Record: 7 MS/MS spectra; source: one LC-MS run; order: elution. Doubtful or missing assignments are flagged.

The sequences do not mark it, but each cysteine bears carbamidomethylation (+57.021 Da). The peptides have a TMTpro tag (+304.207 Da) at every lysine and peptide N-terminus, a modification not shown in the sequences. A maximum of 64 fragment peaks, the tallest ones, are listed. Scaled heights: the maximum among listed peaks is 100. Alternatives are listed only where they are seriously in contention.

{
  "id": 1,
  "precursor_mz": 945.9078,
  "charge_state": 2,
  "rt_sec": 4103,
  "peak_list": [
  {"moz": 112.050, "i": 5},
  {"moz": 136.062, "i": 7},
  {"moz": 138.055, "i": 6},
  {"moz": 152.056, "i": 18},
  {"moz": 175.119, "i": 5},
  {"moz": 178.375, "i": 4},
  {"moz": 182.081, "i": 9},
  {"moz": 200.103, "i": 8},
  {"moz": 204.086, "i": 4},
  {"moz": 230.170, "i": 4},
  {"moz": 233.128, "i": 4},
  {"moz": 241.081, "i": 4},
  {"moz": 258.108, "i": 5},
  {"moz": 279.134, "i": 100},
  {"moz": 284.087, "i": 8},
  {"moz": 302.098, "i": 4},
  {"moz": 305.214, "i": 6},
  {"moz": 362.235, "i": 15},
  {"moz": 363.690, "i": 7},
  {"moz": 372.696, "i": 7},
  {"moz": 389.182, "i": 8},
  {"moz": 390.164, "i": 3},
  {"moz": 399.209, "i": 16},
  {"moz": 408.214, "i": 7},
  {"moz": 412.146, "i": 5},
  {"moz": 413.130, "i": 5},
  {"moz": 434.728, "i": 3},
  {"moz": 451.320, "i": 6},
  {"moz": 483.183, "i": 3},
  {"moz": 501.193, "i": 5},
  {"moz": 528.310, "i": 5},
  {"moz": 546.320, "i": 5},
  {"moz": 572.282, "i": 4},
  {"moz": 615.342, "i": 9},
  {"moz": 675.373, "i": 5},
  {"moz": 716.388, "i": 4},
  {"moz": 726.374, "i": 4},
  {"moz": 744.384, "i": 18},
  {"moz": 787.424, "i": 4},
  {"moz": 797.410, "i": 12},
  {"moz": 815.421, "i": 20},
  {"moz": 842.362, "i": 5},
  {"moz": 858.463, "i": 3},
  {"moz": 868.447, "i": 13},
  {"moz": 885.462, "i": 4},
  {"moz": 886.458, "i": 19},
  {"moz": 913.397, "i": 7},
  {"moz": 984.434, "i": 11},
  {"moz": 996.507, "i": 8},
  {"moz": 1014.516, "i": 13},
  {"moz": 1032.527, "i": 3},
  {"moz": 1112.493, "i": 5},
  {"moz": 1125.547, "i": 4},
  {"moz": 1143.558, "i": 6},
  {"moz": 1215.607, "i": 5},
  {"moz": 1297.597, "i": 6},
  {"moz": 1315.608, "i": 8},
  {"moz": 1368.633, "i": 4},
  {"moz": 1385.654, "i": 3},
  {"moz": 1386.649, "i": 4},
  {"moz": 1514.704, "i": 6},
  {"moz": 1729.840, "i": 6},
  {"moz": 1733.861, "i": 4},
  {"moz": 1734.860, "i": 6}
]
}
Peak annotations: 182.081 y1 +Y; 279.134 y2 +P; 362.235 b1 +G; 546.320 b3 +PS; 842.362 b5 +S(ph)E; 913.397 b6 +A; 984.434 b7 +A; 1112.493 b8 +Q; 389.182 y3-H2O; 390.164 y3-NH3; 528.310 b3-H2O; 615.342 b4-H3PO4; 744.384 b5-H3PO4; 815.421 b6-H3PO4; 886.458 b7-H3PO4; 1014.516 b8-H3PO4; 1143.558 b9-H3PO4; 1315.608 b11-H3PO4; 1386.649 b12-H3PO4; 1514.704 b13-H3PO4; 200.103 int AQ; 258.108 int QE; 284.087 int EGD-H2O; 302.098 int EGD; 305.214 whole tag
Proposed peptide: GPSS(ph)EAAQEGDAQPY, moderate; GPS(ph)SEAAQEGDAQPY, very low
Positional isomers that this scan does not fully resolve.

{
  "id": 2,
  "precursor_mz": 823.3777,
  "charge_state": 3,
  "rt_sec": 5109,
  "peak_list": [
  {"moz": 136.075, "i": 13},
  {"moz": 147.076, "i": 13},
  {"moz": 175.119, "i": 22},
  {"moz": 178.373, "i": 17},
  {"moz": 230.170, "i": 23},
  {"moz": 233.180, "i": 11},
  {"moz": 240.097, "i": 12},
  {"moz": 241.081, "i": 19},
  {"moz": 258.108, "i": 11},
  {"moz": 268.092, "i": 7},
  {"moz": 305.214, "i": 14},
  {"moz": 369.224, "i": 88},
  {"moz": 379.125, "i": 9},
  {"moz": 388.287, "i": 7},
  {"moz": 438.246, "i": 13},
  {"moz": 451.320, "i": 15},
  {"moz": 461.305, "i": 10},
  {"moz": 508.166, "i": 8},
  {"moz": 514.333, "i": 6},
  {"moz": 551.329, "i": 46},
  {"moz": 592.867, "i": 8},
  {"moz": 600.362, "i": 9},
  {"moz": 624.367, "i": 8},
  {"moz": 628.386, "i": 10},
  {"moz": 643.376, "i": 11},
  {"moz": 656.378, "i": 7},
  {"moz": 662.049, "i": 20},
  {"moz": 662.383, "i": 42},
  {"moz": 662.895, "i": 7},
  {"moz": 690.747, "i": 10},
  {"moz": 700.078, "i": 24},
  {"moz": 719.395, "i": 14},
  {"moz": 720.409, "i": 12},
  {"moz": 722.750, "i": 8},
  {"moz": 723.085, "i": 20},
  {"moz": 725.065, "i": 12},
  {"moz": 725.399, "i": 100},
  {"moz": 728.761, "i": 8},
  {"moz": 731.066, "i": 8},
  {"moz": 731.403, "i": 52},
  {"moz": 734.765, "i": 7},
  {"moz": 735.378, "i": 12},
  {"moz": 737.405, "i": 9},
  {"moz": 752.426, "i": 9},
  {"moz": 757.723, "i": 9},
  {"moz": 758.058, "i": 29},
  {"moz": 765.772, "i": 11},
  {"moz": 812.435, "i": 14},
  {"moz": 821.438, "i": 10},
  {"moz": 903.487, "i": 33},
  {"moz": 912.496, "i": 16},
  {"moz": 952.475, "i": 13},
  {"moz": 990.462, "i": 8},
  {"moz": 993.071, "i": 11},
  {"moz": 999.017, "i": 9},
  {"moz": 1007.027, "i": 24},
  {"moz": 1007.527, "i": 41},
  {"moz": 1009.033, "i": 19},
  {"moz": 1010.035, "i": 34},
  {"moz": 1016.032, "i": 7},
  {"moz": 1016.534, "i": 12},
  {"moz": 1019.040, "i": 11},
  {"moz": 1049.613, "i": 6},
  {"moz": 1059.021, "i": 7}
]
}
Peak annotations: 175.119 y1 +R; 369.224 y3 +PP; 461.305 b2 +GV; 624.367 b3 +Y; 752.426 b4 +Q; 592.867 b5 2+ +K; 628.386 b6 2+ +A; 438.246 y4-H3PO4; 551.329 y5-H3PO4; 662.895 b7-H3PO4 2+; 720.409 b8-H3PO4 2+; 136.075 imm(Y); 305.214 whole tag
Proposed peptide: GVYQKAS(ph)DS(ph)DLS(ph)PPR, very high
Modifications: phosphorylation on S7, phosphorylation on S9 and phosphorylation on S12
Bonds covered: 7 of 14

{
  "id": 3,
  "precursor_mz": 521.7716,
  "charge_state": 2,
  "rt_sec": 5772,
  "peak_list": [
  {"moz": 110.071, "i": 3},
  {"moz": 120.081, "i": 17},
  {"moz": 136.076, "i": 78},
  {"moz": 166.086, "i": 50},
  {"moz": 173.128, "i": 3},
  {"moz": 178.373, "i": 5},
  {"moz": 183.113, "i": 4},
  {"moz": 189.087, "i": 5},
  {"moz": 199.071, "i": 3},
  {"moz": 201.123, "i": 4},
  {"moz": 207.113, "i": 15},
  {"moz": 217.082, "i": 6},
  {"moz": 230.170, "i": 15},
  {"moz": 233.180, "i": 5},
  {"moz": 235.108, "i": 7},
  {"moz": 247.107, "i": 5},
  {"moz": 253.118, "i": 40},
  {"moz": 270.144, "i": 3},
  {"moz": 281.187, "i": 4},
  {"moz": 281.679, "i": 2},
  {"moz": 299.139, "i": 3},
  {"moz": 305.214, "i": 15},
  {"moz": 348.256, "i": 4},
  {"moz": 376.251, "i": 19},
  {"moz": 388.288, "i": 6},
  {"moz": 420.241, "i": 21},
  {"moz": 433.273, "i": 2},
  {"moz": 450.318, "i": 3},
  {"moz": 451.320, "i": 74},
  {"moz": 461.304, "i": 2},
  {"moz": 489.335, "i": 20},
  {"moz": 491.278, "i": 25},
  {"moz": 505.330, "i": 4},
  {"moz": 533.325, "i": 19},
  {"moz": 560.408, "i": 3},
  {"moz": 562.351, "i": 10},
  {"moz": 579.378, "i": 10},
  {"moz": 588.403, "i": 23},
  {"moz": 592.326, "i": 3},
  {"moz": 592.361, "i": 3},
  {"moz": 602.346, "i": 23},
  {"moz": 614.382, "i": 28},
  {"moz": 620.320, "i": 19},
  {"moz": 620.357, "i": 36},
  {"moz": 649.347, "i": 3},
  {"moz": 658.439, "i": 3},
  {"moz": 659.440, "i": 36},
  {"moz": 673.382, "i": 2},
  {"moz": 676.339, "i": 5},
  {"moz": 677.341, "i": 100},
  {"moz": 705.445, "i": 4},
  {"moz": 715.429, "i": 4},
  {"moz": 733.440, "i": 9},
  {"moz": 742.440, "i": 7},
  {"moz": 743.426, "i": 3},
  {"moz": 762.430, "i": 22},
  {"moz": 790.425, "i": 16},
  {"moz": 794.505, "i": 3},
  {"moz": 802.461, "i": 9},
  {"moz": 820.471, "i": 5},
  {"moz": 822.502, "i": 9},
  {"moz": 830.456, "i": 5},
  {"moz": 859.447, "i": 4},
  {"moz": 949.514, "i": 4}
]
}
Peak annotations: 166.086 y1 +F; 253.118 y2 +S; 376.251 b1 +A; 491.278 b2 +D; 620.320 b3 +E; 677.341 b4 +G; 790.425 b5 +I; 235.108 y2-H2O; 859.447 b6-H2O; 348.256 a1; 592.326 a3; 649.347 a4; 762.430 a5; 120.081 imm(F); 305.214 whole tag
Proposed peptide: ADEGISF, very high
Modifications: only the fixed ones
Bonds covered: 6 of 6

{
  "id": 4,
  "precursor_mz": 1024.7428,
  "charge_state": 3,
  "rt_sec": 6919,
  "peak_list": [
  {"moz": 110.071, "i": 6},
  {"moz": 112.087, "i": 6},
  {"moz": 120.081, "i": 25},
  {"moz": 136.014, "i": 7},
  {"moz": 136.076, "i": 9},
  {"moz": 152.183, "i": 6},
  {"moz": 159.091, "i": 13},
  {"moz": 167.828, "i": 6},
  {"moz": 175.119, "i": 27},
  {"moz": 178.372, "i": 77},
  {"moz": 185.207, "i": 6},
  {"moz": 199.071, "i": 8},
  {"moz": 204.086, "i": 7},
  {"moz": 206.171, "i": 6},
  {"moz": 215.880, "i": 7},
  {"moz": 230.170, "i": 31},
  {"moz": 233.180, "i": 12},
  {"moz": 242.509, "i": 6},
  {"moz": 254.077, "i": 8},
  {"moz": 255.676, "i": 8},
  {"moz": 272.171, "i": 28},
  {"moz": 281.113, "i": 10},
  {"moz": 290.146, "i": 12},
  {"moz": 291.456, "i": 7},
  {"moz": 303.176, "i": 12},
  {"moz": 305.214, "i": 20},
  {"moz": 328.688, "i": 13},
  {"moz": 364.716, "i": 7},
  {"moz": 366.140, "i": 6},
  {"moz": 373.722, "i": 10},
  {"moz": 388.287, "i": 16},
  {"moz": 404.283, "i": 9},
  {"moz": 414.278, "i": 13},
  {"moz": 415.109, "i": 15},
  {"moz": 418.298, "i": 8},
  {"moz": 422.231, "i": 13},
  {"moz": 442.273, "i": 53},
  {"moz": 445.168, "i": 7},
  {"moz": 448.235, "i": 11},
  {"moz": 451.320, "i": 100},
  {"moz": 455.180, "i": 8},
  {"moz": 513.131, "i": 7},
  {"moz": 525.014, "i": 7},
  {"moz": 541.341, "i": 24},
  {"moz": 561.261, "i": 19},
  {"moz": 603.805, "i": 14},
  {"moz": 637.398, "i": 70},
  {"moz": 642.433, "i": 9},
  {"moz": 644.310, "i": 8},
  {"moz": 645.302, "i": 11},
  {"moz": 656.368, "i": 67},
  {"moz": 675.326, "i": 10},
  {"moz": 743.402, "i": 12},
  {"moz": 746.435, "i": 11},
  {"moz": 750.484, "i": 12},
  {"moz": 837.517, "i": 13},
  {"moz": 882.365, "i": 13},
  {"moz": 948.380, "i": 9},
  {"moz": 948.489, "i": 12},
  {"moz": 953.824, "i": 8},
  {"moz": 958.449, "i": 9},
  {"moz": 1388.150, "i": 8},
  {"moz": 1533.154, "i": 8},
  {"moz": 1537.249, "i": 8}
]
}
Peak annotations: 451.320 y1 +K; 637.398 y2 +W; 750.484 y3 +L; 837.517 y4 +S; 442.273 b1 +H; 541.341 b2 +V; 656.368 b3 +D; 328.688 b3 2+; 743.402 b4 +S; 414.278 a1; 110.071 imm(H); 159.091 imm(W); 305.214 whole tag
Proposed peptide: HVDSS(ph)EES(ph)LDS(ph)DDDCSLWK, moderate

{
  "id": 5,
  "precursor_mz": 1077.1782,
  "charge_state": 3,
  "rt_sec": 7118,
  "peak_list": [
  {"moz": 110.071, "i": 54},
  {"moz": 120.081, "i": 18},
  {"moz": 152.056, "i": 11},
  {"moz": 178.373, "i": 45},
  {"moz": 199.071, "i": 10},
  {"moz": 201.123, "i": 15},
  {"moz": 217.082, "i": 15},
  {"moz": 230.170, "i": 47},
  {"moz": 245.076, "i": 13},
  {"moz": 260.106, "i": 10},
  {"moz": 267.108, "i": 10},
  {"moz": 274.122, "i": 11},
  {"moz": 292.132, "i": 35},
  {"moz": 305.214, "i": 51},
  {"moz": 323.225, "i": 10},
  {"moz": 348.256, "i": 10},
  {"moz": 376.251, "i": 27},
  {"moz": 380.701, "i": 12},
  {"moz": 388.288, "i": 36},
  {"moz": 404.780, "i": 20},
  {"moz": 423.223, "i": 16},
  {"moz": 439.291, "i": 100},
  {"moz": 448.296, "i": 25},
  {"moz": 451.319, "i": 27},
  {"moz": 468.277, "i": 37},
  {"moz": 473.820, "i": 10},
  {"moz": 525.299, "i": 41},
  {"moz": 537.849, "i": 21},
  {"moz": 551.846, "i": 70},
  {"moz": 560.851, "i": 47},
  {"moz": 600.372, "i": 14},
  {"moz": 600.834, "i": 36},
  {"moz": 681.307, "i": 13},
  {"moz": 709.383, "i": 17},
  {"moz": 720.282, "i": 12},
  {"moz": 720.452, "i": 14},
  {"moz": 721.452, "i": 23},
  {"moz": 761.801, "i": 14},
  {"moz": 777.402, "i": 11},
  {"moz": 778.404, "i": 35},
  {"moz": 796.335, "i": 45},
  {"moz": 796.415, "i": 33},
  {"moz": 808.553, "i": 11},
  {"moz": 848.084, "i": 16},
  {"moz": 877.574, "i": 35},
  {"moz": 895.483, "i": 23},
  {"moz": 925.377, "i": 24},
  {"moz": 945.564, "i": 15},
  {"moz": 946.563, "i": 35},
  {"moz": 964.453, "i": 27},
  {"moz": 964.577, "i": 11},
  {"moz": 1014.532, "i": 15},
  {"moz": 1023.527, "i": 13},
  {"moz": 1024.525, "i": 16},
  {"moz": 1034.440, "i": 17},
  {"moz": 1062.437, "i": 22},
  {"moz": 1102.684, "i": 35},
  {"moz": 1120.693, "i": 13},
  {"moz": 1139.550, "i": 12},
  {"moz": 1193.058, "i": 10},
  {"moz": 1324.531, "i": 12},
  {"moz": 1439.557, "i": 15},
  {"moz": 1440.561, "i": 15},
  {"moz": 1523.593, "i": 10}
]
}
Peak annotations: 292.132 y2 +CL; 376.251 b1 +A; 808.553 b2 +K; 404.780 b2 2+; 600.834 b5 2+ +S(ph)PQ; 274.122 y2-H2O; 877.574 b3-H3PO4; 439.291 b3-H3PO4 2+; 1102.684 b5-H3PO4; 551.846 b5-H3PO4 2+; 600.372 b6-H3PO4 2+; 348.256 a1; 423.223 int PPVE; 681.307 int PPVEEE; 110.071 imm(H); 120.081 imm(F); 305.214 whole tag
Proposed peptide: AKS(ph)PQPPVEEEDEHFDDTVVCL, moderate

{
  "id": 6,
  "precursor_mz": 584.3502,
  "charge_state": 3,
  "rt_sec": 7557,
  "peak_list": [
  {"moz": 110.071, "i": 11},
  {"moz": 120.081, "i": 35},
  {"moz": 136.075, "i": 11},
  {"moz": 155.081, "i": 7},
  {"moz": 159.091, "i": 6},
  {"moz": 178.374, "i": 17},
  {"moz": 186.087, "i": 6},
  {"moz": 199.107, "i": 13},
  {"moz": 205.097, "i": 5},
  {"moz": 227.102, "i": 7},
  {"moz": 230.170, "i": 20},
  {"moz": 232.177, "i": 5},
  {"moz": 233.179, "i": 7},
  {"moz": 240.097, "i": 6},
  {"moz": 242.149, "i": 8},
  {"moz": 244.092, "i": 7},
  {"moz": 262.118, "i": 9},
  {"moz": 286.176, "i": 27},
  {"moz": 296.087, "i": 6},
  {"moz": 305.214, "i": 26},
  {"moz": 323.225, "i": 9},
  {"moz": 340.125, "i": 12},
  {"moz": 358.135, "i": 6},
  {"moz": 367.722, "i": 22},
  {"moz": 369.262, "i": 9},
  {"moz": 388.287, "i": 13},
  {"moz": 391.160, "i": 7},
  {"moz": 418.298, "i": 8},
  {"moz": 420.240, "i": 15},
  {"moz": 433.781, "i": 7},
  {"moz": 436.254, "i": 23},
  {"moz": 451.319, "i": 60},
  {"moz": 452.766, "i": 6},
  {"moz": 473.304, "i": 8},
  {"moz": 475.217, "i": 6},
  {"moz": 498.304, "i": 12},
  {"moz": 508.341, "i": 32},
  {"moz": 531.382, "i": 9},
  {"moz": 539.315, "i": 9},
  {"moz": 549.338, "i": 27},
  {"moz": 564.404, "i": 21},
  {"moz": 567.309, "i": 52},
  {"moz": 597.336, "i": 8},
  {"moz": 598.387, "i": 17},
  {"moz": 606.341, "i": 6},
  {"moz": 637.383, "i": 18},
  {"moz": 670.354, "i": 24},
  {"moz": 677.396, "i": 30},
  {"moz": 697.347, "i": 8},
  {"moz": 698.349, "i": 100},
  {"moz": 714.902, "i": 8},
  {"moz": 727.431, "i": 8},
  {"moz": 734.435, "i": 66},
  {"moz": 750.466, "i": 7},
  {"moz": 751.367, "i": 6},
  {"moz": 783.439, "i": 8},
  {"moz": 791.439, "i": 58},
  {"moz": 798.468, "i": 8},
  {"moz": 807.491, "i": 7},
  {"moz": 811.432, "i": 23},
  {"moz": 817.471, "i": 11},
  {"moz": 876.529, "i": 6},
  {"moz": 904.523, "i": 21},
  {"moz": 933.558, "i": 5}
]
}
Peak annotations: 451.319 y1 +K; 508.341 y2 +G; 637.383 y3 +E; 734.435 y4 +P; 367.722 y4 2+; 436.254 b1 +M; 549.338 b2 +L; 677.396 b3 +Q; 791.439 b4 +N; 904.523 b5 +L; 876.529 a5; 305.214 whole tag
Proposed peptide: MLQNLLPEGK, very high
Modifications: only the fixed ones
Bonds covered: 9 of 9

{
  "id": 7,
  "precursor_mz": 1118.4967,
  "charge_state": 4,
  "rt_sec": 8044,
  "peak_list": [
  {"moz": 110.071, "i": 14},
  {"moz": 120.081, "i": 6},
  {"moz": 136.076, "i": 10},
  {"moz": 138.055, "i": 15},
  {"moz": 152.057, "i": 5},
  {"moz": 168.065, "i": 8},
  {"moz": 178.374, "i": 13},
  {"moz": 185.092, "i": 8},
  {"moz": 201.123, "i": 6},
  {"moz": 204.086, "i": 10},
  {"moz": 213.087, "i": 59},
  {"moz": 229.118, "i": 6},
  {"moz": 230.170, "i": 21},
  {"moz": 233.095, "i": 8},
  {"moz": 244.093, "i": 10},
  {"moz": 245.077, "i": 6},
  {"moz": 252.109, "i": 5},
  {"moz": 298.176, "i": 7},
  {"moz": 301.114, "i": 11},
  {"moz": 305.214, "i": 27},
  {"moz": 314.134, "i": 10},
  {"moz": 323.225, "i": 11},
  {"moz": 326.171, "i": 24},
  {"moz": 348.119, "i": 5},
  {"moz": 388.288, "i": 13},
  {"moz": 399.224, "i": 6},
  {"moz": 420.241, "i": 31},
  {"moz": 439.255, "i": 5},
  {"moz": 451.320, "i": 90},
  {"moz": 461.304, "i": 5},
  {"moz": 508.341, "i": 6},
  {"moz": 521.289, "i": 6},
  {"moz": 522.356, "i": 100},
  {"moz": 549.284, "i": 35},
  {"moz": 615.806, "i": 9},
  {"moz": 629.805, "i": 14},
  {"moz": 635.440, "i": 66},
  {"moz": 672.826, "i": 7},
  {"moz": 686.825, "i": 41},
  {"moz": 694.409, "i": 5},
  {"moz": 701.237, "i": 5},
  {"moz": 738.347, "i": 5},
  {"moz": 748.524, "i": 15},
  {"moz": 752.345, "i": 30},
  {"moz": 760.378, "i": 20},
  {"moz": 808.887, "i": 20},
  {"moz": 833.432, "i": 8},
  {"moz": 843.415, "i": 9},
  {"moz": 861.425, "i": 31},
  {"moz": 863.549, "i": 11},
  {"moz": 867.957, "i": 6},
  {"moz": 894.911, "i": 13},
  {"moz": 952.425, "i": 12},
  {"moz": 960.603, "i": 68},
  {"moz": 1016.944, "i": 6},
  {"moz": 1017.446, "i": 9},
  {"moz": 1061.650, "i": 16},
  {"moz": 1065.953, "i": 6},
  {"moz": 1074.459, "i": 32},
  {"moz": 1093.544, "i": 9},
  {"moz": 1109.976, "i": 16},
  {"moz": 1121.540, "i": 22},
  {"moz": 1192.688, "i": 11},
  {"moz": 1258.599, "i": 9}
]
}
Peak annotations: 451.320 y1 +K; 522.356 y2 +A; 635.440 y3 +L; 748.524 y4 +I; 863.549 y5 +D; 960.603 y6 +P; 1061.650 y7 +T; 1192.688 y8 +M; 420.241 b1 +D; 549.284 b2 +E; 760.378 b4 +PN; 861.425 b5 +T; 1121.540 b7 +PY; 1258.599 b8 +H; 629.805 b8 2+; 686.825 b9 2+ +N; 752.345 b10 2+ +M; 808.887 b11 2+ +I; 894.911 b13 2+ +GD; 952.425 b14 2+ +D; 1016.944 b15 2+ +E; 1074.459 b16 2+ +D; 1109.976 b17 2+ +A; 843.415 b5-H2O; 1065.953 b16-NH3 2+; 521.289 a2; 833.432 a5; 1093.544 a7; 185.092 int PD-CO; 201.123 int EV-CO; 213.087 int PD; 229.118 int EV; 233.095 int MT; 244.093 int NE; 245.077 int DE; 252.109 int HN; 301.114 int EGN; 314.134 int TPD; 326.171 int PDI; 439.255 int PDIL; 110.071 imm(H); 136.076 imm(Y); 305.214 whole tag; 1017.446 b15 2+ isotope
Proposed peptide: DEPNTPYHNMIGDDEDAYSDS(ph)EGNEVMTPDILAK, very low; DEPNTPYHNMIGDDEDAY(ph)SDSEGNEVMTPDILAK, very low; DEPNTPYHNMIGDDEDAYS(ph)DSEGNEVMTPDILAK, very low
Positional isomers that this scan does not fully resolve.

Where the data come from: In terms of species, the sample is from Mus musculus. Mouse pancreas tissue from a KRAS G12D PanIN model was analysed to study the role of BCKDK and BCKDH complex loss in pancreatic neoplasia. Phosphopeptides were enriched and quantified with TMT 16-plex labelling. Sample details: material: pancreas tissue; extract: phosphopeptide enrichment (Fe-NTA). Cleavage enzyme: trypsin. Fragmentation was carried out by HCD, with Orbitrap Fusion Lumos as the instrument.